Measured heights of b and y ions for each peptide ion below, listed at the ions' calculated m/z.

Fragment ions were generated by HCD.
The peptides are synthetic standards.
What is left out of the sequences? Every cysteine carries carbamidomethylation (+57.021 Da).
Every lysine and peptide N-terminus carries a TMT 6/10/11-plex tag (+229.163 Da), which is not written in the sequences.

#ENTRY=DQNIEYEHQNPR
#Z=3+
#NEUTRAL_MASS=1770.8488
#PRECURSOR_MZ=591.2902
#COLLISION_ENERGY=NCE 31
587.299 1.00 b3
829.425 0.70 b5
651.332 0.56 y5
514.273 0.52 y4
943.438 0.48 y7
326.170 0.41 y5^2
700.383 0.41 b4
780.375 0.33 y6
1072.481 0.30 y8
1121.531 0.26 b7
175.119 0.22 y1
272.172 0.22 y2
472.223 0.22 y7^2
473.256 0.22 b2
386.215 0.19 y3
992.489 0.19 b6
629.799 0.11 b8^2
693.828 0.11 b9^2
345.197 0.07 b1
390.691 0.07 y6^2
750.849 0.07 b10^2
536.744 0.04 y8^2
//

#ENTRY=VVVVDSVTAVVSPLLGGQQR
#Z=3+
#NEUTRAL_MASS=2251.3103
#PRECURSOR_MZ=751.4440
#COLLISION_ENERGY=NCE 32
868.500 1.00 y8
955.532 1.00 y9
1054.600 0.62 y10
545.279 0.38 y5
828.503 0.31 b6
741.471 0.29 b5
927.571 0.19 b7
626.444 0.18 b4
1153.669 0.18 y11
434.754 0.16 y8^2
658.363 0.16 y6
527.375 0.13 b3
1099.656 0.12 b9
488.258 0.10 y4
1198.724 0.10 b10
771.447 0.09 y7
1028.619 0.09 b8
175.119 0.07 y1
1224.706 0.07 y12
1325.754 0.04 y13
478.270 0.03 y9^2
//

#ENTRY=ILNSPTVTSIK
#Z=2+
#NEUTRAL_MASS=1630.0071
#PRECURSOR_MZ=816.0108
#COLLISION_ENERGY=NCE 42
343.254 1.00 b1
376.276 0.62 y1
456.338 0.39 b2
570.381 0.35 b3
576.392 0.19 y3
677.440 0.19 y4
657.413 0.18 b4
489.360 0.15 y2
974.608 0.12 y7
855.514 0.08 b6
776.508 0.05 y5
954.582 0.04 b7
1055.630 0.03 b8
1061.640 0.03 y8
877.556 0.02 y6
1142.662 0.02 b9
1175.683 0.02 y9
1288.767 0.02 y10
//

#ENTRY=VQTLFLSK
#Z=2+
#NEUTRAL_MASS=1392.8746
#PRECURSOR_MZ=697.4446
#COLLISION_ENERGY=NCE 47
329.239 1.00 b1
457.297 0.83 b2
558.345 0.68 b3
463.308 0.58 y2
376.276 0.47 y1
671.429 0.46 b4
576.392 0.28 y3
818.497 0.23 b5
723.460 0.22 y4
836.544 0.07 y5
937.592 0.05 y6
931.581 0.04 b6
1018.613 0.02 b7
1065.651 0.02 y7
//

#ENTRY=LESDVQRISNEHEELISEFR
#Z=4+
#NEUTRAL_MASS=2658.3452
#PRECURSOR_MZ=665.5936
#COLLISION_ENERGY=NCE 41
750.896 1.00 b11^2
674.356 0.44 b4
686.375 0.37 b10^2
322.187 0.31 y2
893.473 0.30 y7
1022.515 0.28 y8
538.262 0.27 y4
651.346 0.26 y5
764.430 0.22 y6
175.119 0.16 y1
819.426 0.15 b12^2
472.297 0.11 b2
546.620 0.10 b12^3
773.424 0.09 b5
589.634 0.08 b13^3
343.254 0.07 b1
529.296 0.07 b7^2
632.648 0.07 b14^3
901.483 0.07 b6
948.468 0.07 b14^2
559.329 0.06 b3
580.291 0.06 y9^2
629.354 0.05 b9^2
883.947 0.05 b13^2
1159.574 0.05 y9
//

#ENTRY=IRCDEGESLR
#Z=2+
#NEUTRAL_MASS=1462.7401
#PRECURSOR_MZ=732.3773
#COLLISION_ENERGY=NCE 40
175.119 1.00 y1
690.342 0.39 y6
375.235 0.30 y3
774.413 0.23 b4
561.299 0.18 y5
343.254 0.11 b1
545.263 0.11 b7^2
288.203 0.09 y2
588.779 0.09 b8^2
1089.520 0.09 b7
1176.552 0.09 b8
499.355 0.07 b2
903.456 0.07 b5
965.399 0.05 y8
//

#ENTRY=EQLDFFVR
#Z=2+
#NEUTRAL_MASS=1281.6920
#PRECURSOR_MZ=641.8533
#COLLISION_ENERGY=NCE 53
175.119 1.00 y1
715.382 0.86 b4
359.213 0.69 b1
487.271 0.69 b2
568.324 0.26 y4
600.355 0.16 b3
274.187 0.14 y2
421.256 0.07 y3
862.451 0.03 b5
683.351 0.02 y5
//

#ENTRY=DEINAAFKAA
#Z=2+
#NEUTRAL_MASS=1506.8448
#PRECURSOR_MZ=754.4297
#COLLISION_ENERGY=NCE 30
674.387 1.00 b8^2
709.906 0.83 b9^2
474.240 0.64 b2
345.197 0.40 b1
587.324 0.37 b3
736.456 0.36 y5
843.441 0.36 b6
665.418 0.35 y4
701.367 0.34 b4
921.536 0.34 y7
772.404 0.31 b5
518.350 0.26 y3
1034.620 0.23 y8
807.493 0.17 y6
990.509 0.15 b7
1163.662 0.12 y9
//

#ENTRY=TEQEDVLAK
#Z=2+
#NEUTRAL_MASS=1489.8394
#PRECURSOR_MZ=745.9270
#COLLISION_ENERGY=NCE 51
832.389 1.00 b5
460.260 0.74 b2
331.218 0.73 b1
376.276 0.33 y1
588.319 0.31 b3
447.313 0.25 y2
717.362 0.23 b4
560.397 0.09 y3
659.465 0.05 y4
330.236 0.04 y4^2
931.457 0.04 b6
//

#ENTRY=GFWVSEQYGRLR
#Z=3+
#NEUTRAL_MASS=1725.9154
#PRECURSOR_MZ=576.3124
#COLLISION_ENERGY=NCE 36
620.339 1.00 b3
175.119 0.47 y1
434.260 0.47 b2
719.408 0.39 b4
396.727 0.35 y6^2
720.367 0.29 b10^2
720.873 0.28 y11^2
806.440 0.24 b5
935.482 0.21 b6
776.909 0.16 b11^2
1008.522 0.16 y8
664.389 0.13 y5
288.203 0.11 y2
504.765 0.11 y8^2
501.326 0.10 y4
792.448 0.10 y6
287.192 0.09 b1
1063.541 0.09 b7
554.299 0.08 y9^2
332.698 0.06 y5^2
461.249 0.06 y7^2
921.490 0.05 y7
1107.591 0.04 y9
251.166 0.03 y4^2
1283.626 0.02 b9
444.304 0.01 y3
//

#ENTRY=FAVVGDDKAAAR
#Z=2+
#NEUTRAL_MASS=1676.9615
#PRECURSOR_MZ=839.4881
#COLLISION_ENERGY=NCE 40
745.488 1.00 y5
448.276 0.91 b2
377.239 0.72 b1
547.344 0.67 b3
860.515 0.59 y6
175.119 0.52 y1
818.461 0.28 b6
1032.564 0.24 y8
1131.632 0.24 y9
933.488 0.21 b7
646.413 0.17 b4
1301.737 0.17 y11
1230.700 0.14 y10
681.395 0.11 b9^2
317.193 0.09 y3
430.761 0.08 y6^2
645.877 0.08 b8^2
703.434 0.08 b5
716.914 0.07 b10^2
//

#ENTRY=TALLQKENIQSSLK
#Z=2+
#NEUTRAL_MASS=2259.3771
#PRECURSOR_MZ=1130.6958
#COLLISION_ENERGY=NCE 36
376.276 1.00 y1
515.339 0.44 b3
402.255 0.39 b2
663.424 0.31 y4
791.482 0.31 y5
628.423 0.26 b4
1018.609 0.26 y7
576.392 0.25 y3
1356.825 0.22 b8
965.591 0.21 y13^2
1504.910 0.19 y9
1113.740 0.17 b6
1147.652 0.17 y8
1469.909 0.15 b9
331.218 0.14 b1
489.360 0.14 y2
1632.969 0.12 y10
799.488 0.10 b10^2
1597.968 0.10 b10
1746.053 0.10 y11
886.520 0.08 b12^2
//